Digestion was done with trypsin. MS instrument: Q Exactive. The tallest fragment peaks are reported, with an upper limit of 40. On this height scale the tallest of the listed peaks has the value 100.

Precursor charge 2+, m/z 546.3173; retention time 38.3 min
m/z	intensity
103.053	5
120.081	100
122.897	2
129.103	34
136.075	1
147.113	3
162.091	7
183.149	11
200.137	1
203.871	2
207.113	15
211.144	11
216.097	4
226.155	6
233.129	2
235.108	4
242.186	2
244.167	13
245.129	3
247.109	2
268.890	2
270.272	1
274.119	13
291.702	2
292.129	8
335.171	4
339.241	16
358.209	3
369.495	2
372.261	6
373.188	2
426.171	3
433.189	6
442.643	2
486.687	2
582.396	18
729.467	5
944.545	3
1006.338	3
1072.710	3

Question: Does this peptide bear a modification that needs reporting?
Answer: No, none.

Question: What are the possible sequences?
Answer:
1. FSGAFPIKPK (confident)

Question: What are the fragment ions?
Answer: 120.08 [Imm-F], 129.10 [y1-H2O], 147.11 [y1], 183.15 [internal PI-CO], 207.11 [a2], 211.14 [internal PI], 216.10 [internal SGA], 226.16 [y2-H2O], 235.11 [b2], 242.19 [internal IK], 244.17 [y2], 245.13 [internal FP], 274.12 [b3-H2O], 291.70 [y5^2], 292.13 [b3], 339.24 [internal PIK], 372.26 [y3], 373.19 [internal GAFP], 582.40 [y5], 729.47 [y6]

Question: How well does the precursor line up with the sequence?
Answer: Computed m/z 546.3160, giving +2.3 ppm error.

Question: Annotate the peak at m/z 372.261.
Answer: m/z 372.261 = y3; the last 3 residues (KPK), charge 1+.